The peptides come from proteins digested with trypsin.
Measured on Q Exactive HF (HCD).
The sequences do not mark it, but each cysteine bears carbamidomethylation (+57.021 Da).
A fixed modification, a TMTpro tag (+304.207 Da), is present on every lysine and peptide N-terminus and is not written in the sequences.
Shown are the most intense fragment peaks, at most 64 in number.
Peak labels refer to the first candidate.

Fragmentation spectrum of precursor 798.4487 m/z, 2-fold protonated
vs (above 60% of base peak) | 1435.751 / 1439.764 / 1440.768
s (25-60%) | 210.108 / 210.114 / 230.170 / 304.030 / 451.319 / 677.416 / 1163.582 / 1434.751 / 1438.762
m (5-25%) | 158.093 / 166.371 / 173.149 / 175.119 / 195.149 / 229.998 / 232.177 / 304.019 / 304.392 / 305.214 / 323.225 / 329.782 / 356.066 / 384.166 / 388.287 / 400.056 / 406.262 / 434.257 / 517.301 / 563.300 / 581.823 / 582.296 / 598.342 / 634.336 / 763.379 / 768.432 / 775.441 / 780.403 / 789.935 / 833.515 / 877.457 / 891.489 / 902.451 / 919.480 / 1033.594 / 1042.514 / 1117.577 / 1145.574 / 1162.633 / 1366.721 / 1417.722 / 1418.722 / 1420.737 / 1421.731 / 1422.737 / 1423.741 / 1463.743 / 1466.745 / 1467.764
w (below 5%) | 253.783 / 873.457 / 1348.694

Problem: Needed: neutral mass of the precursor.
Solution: The calculation (m/z − 1.00728) × 2 returns 1594.883 Da.

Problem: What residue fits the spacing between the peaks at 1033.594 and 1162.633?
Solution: The residue mass of glutamate (E) is 129.043, which matches the gap of 129.039.

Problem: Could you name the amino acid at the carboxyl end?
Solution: K = lysine.

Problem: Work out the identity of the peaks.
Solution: y_1 +K 451.319; y_3 +PE 677.416; y_4 +R 833.515; y_6 +AE 1033.594; y_6^2 517.301; y_7 +E 1162.633; y_7^2 581.823; b_1 +E 434.257; b_2 +E 563.300; b_3 +A 634.336; b_4 +E 763.379; b_5 +R 919.480; b_7 +PE 1145.574; b_5-NH3 902.451; a_1 406.262; a_5 891.489; a_7 1117.577; precursor-NH3^2 789.935; intact tag 305.214

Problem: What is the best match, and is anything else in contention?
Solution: EEAERPEK
Match confidence: 99%

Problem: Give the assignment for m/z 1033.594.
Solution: m/z 1033.594 corresponds to y_6, i.e. the last 6 residues (AERPEK), charge 1+.

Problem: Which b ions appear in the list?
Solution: b1, b2, b3, b4, b5 and b7.

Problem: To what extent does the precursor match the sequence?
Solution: Since the calculated m/z is 798.4479, the error works out to +1.0 ppm.

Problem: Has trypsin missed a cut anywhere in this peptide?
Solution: None.